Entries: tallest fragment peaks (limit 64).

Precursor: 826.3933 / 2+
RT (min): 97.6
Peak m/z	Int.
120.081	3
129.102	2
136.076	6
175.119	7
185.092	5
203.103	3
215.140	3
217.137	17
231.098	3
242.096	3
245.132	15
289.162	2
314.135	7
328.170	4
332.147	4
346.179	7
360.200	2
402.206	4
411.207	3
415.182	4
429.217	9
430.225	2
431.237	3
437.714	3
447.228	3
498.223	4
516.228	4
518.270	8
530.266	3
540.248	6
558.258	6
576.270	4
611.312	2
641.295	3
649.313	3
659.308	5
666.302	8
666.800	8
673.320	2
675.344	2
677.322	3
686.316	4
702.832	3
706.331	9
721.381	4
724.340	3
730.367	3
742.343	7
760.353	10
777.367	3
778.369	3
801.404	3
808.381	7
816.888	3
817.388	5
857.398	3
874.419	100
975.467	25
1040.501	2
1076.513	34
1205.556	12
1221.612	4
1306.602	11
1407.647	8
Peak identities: y1 +R at 175.12, y2 +N at 289.16, y3 +A at 360.20, y4 +A at 431.24, y5 +S at 518.27, y6 +M at 649.31, y7 +G at 706.33, y8 +A at 777.37, y9 +P at 874.42, y9 2+ at 437.71, y10 +T at 975.47, y11 +T at 1076.51, y12 +Q[Deamidated] at 1205.56, y13 +T at 1306.60, y14 +T at 1407.65, b2 +ML at 245.13, b3 +T at 346.18, b4 +T at 447.23, b5 +Q[Deamidated] at 576.27, b6 +T at 677.32, b7 +T at 778.37, b3-H2O at 328.17, b4-H2O at 429.22, b5-H2O at 558.26, b6-H2O at 659.31, b7-H2O at 760.35, b8-H2O at 857.40, a2 at 217.14, p-H2O 2+ at 817.39, TT-H2O internal at 185.09, TT internal at 203.10, LT internal at 215.14, TQ[Deamidated] internal at 231.10, TTQ[Deamidated]-H2O internal at 314.14, TTQ[Deamidated] internal at 332.15
Peptide matches: {"MLTTQ[Deamidated]TTPAGMSAANR": "confident"}
PTMs: deamidation on Q5
Precursor error: +0.9 ppm
Bond coverage: 14 of 15
Observed mass: 1650.772 Da
Stretches of unproven order: M1-L2

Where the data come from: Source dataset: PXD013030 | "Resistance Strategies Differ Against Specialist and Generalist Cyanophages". Sample details: organism: Synechococcus; treatment: uninfected. Protease used: trypsin. Spectra from Q Exactive, fragmentation method HCD.